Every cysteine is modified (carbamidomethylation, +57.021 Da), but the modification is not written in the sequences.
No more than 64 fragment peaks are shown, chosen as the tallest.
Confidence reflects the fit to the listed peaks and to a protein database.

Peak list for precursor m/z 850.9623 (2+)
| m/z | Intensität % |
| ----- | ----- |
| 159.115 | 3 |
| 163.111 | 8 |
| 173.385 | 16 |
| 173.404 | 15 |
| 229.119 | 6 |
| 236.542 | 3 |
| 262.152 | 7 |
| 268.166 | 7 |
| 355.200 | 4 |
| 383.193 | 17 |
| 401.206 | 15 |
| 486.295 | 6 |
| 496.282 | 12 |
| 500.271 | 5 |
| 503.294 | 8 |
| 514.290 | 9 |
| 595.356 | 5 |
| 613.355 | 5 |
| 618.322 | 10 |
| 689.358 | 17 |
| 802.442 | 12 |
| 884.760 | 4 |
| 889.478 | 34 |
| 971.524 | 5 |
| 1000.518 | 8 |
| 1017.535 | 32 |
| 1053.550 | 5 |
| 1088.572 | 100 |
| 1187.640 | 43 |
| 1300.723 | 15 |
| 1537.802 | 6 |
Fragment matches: y2 +SR = 262.15, y4 +QI = 503.29, y5 +D = 618.32, y6 +A = 689.36, y7 +I = 802.44, y8 +S = 889.48, y9 +Q = 1017.54, y10 +A = 1088.57, y11 +V = 1187.64, y12 +L = 1300.72, b2 +LD = 229.12, b4 +AT = 401.21, b5 +L = 514.29, b6 +V = 613.36, y9-NH3 = 1000.52, y9-H2O++ = 500.27, b4-H2O = 383.19, b5-H2O = 496.28, a5 = 486.30
Candidate: LDATLVAQSIADQISR [confident, 99%]
Modified residues: none
Formula: C72H125N21O26
Precursor error: -0.2 ppm
Explained intensity: 81%
Bonds covered: 11 of 15
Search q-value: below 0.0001
Protein match: Small ribosomal subunit protein uS3 (rpsC, A0A0D8FWT4)
Residues: 111-126
Neutral mass: 1699.910 Da
Peptide ends: one end was not made by the enzyme

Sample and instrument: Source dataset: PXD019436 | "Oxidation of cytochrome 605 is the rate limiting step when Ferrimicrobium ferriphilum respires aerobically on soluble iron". The material is from Ferrimicrobium acidiphilum DSM 19497. The peptides come from proteins digested with trypsin. Note that the data were acquired on Orbitrap Fusion with HCD fragmentation.